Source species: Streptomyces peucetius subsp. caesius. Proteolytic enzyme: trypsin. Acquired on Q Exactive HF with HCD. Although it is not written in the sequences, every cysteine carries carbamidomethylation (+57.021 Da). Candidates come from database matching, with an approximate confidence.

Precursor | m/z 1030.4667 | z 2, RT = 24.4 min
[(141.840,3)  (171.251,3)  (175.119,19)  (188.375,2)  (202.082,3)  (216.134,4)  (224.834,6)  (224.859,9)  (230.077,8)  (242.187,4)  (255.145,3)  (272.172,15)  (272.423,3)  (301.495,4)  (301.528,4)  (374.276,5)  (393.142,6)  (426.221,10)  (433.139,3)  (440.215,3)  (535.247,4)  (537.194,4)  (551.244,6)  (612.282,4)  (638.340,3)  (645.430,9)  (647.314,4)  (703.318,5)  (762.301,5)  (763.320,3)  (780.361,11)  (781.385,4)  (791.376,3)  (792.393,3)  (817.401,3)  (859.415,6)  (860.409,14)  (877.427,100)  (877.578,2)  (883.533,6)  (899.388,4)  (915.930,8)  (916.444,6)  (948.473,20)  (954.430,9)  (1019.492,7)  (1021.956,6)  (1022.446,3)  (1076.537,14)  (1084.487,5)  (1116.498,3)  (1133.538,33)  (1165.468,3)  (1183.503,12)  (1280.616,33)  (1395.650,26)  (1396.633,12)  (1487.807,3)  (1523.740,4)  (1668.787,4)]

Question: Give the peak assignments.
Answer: [(175.119, "y1 +R"), (426.221, "y3 +NH"), (612.282, "y5 +GE"), (877.427, "y8 +PPA"), (948.473, "y9 +A"), (1019.492, "y10 +A"), (1076.537, "y11 +G"), (1133.538, "y12 +G"), (1280.616, "y13 +F"), (1395.650, "y14 +D"), (1523.740, "y15 +K"), (915.930, "y18++ +YGS"), (230.077, "b2 +ND"), (393.142, "b3 +Y"), (537.194, "b5 +GS"), (1183.503, "b12"), (859.415, "y8-H2O"), (860.409, "y8-NH3"), (433.139, "b4-NH3"), (762.301, "b7-H2O"), (202.082, "a2"), (1021.956, "precursor-NH3++"), (216.134, "internal SK")]

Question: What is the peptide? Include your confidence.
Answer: NDYGSKDFGGAAPPAGENHR
Confidence: near certain

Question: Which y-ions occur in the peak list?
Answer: y1, y3, y5, y8, y9, y10, y11, y12, y13, y14, y15 and y18.